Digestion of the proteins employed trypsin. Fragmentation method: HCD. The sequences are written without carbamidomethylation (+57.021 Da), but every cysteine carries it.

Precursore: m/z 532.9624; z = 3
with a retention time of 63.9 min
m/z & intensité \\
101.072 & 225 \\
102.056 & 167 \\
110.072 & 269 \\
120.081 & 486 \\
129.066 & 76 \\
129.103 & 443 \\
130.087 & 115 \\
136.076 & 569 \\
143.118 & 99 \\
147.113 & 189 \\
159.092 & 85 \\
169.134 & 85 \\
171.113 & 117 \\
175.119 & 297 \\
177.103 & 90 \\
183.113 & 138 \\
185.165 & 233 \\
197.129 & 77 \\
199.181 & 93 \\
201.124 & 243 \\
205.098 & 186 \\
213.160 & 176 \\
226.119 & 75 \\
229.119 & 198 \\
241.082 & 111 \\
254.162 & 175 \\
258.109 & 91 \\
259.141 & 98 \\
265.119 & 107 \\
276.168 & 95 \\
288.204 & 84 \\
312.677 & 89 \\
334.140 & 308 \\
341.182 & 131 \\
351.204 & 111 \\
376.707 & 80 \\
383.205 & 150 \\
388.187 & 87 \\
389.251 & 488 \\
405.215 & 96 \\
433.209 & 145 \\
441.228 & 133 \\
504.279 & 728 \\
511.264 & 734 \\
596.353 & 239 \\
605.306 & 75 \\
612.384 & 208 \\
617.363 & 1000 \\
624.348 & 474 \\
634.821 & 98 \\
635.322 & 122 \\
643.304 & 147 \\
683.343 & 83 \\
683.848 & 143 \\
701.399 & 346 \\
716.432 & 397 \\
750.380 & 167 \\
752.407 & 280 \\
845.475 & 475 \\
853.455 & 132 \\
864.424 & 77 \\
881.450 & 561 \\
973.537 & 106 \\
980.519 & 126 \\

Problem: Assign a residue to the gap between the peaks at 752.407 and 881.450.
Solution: Peak-to-peak difference 129.043; matches glutamate (E), residue mass 129.043.

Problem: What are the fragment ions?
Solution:
Q immonium	101.072
E immonium	102.056
y1	175.119
VL-CO internal	185.165
EV-CO internal	201.124
VL internal	213.160
EV internal	229.119
b2	254.162
EQ internal	258.109
y2-NH3	259.141
y2	276.168
b5^2	312.677
b6^2	376.707
b3	383.205
y3	389.251
b7^2	441.228
y4	504.279
b4	511.264
a5	596.353
y5	617.363
b5	624.348
y6	716.432
b6	752.407
y7	845.475
a7	853.455
b7-NH3	864.424
b7	881.450
y8	973.537
b8	980.519

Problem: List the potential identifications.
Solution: RPEQLQEVLDITR
Confidence: 99%

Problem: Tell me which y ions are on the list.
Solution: y1, y2, y3, y4, y5, y6, y7 and y8.

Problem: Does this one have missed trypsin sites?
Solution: Zero missed sites.